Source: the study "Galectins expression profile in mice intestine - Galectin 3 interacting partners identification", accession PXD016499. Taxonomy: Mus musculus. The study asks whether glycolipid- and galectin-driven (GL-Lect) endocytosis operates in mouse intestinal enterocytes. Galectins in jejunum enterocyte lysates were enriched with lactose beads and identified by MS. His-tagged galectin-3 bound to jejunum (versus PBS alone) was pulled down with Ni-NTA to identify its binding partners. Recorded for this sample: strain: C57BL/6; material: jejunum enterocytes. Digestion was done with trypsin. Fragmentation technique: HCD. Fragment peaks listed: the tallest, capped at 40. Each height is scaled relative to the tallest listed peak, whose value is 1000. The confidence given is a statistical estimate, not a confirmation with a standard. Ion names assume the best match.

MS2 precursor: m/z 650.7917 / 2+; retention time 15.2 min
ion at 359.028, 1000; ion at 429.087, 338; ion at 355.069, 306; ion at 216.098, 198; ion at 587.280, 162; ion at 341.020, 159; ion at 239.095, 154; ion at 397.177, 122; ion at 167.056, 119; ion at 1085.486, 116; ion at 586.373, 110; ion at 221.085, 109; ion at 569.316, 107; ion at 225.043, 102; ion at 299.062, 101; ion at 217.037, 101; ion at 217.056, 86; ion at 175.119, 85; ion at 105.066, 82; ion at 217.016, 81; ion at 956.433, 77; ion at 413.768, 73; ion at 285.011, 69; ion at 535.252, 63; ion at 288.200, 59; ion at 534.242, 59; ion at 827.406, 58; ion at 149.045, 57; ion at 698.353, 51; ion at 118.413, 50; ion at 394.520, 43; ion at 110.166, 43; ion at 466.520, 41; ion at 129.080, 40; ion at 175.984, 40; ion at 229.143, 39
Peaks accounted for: y1 +R (175.12) | y4 +HKE (569.32) | y5 +E (698.35) | y6 +E (827.41) | y8 +EE (1085.49) | b2 +SQ (216.10) | y8-H2O^2+ (534.24)
Likeliest peptide: SQEEEEHKER (99%)
PTMs: none; Theoretical neutral mass: 1299.5691 Da; Mass error: -0.2 ppm; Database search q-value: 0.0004; Neutral mass: 1299.569 Da; Residues the ladder does not order: S1-Q2, H7-E9